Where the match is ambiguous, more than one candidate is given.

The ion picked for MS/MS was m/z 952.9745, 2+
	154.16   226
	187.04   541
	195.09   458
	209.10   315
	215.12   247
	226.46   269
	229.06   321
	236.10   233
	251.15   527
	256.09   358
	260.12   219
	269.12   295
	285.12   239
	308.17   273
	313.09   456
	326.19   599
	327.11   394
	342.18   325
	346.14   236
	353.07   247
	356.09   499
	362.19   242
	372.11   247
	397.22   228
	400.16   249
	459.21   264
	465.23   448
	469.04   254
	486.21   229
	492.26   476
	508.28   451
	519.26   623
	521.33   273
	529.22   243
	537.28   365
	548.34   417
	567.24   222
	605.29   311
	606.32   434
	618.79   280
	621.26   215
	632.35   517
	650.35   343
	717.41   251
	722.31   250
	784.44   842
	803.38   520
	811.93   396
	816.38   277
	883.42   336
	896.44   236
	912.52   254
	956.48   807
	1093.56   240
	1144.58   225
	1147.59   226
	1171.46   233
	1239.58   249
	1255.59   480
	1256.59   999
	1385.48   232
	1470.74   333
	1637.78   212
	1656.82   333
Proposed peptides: {"IHGQTIPSDGDIFTFTR": "90%"}
Formula: C85H129N23O27 | Calculated mass: 1903.9428 Da | Precursor mass error: -4.4 ppm | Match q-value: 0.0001 | Observed mass: 1903.934 Da | Residues whose order the peaks leave open: Q4-T5, P7-D9, G10-D11, I12-R17
Explained peaks: {"y_6": 784.44, "y_8": 956.48, "y_11": 1255.59, "y_16^2+": 896.44, "b_2": 251.15, "b_3": 308.17, "b_5": 537.28, "b_6": 650.35, "y_15-NH3": 1637.78, "b_5-H2O": 519.26, "b_6-H2O": 632.35}

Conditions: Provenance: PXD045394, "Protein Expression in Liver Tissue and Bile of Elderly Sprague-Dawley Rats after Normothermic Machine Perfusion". The analysed material came from Rattus norvegicus. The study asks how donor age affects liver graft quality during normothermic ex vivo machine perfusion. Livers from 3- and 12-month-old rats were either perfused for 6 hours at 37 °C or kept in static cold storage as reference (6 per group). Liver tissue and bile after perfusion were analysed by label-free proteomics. The sample: strain: Sprague-Dawley; material: liver tissue. Protein digestion was performed with trypsin. Source instrument: impact II.